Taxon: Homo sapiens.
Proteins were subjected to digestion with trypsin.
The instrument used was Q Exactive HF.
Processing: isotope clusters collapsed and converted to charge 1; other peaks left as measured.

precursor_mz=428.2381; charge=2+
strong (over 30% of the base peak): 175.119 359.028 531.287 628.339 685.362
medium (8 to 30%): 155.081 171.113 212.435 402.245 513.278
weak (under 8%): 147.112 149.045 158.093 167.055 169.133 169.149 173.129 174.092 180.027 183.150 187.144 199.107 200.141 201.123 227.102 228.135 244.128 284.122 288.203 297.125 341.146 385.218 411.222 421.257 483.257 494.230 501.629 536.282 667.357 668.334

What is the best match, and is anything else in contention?
GIGPENLR
Probability correct: 99%

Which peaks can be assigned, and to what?
685.362 -> y6 | 628.339 -> y5 | 531.287 -> y4 | 175.119 -> y1 | 402.245 -> y3 | 171.113 -> b2 | 155.081 -> int. GP | 513.278 -> y4-18 | 288.203 -> y2 | 668.334 -> y6-17 | 228.135 -> b3 | 385.218 -> y3-17 | 199.107 -> int. PE-28 | 158.093 -> y1-17 | 227.102 -> int. PE | 200.141 -> a3 | 341.146 -> int. PEN | 284.122 -> int. GPE | 667.357 -> y6-18

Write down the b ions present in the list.
b2 and b3.